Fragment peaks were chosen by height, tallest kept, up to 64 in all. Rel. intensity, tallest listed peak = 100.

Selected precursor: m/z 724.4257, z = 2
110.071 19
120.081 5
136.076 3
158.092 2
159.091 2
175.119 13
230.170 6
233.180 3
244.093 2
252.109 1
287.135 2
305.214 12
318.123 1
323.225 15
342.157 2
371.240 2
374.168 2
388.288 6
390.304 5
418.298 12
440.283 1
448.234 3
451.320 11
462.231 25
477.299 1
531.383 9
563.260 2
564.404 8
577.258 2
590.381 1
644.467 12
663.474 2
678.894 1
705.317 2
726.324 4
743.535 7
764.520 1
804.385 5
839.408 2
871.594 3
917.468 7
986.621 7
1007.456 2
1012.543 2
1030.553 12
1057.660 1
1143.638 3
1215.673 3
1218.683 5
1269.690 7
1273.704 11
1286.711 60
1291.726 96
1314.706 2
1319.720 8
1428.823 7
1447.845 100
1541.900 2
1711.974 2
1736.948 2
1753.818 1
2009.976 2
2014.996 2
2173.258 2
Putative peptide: [TMTpro]-LLLVQDASER
Assignment confidence: 0.99
Modifications: a TMTpro tag on the N-terminus
Formula: C57[13C]7H111N15[15N]2O20
Theoretical neutral mass: 1446.8367 Da
Intensity explained: 43%
Bonds covered: 8 of 9
Source protein: STARD3 N-terminal like (Stard3nl, Q5U205)
Organism: Rattus norvegicus
Measured neutral mass: 1446.837 Da
Stretches of unproven order: S8-E9
Peak identities:
mz,ion
158.092,y1-NH3
175.119,y1
287.135,y2-NH3
305.214,tag ion
374.168,y3-NH3
390.304,a1
418.298,b1
462.231,y4
531.383,b2
577.258,y5
644.467,b3
705.317,y6
743.535,b4
804.385,y7
871.594,b5
917.468,y8
986.621,b6
1012.543,y9-H2O
1030.553,y9
1057.660,b7
1447.845,precursor

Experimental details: Taxon: Rattus norvegicus. Experimental condition: material: hippocampus; time: young adult (8 weeks old at start); tmt mix: ethanol gavage and water gavage rats; fraction: 8. The sample was digested using trypsin. Acquisition instrument: Q Exactive HF.